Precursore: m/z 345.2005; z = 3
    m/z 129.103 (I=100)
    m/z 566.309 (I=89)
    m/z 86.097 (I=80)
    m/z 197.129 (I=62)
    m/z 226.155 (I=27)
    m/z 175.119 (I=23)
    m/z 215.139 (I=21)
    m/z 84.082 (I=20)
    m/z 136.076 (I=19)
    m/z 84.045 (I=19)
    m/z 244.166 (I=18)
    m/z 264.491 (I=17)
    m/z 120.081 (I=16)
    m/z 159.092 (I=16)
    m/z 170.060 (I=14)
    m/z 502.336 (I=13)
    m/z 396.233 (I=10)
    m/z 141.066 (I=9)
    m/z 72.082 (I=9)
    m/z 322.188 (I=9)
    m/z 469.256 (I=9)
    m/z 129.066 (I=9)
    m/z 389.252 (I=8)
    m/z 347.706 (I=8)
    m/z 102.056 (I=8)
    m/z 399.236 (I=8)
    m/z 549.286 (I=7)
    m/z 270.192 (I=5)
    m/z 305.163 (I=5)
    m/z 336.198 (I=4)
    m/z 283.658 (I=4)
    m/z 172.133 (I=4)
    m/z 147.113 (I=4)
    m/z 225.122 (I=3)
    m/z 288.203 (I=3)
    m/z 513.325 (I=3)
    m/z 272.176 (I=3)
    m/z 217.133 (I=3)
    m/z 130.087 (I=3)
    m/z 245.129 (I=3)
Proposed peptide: ELPKPFFR
Conf.: near certain
Modifications: none; Molecular formula: C51H76N12O11; Calculated mass: 1032.5757 Da; Precursor mass error: +3.9 ppm; Share of listed intensity explained: 55%; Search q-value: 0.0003; Source protein: Protein scribble homolog (Scrib, Q80U72); Position in protein: 50-57; Protein's organism: Mus musculus; Stretches of unproven order: E1-L2
Peak annotations: immonium E-H2O = 84.045; immonium K-NH3 = 84.082; immonium L/I = 86.097; a1 = 102.056; immonium F = 120.081; y1 = 175.119; a2 = 215.139; internal-PF-CO = 217.133; b2-H2O = 225.122; internal-PK = 226.155; internal-PF = 245.129; y6 3+ = 264.491; y4 2+ = 283.658; y2-NH3 = 305.163; y2 = 322.188; y5 2+ = 347.706; y6 2+ = 396.233; y3 = 469.256; y4-NH3 = 549.286; y4 = 566.309

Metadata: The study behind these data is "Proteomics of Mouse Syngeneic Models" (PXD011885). In terms of species, the sample is from Mus musculus. Conditions of this sample: strain: RENCA; tumor type: renal cancer; extract: membrane-enriched fraction. Digested with trypsin. Measured on Q Exactive (HCD).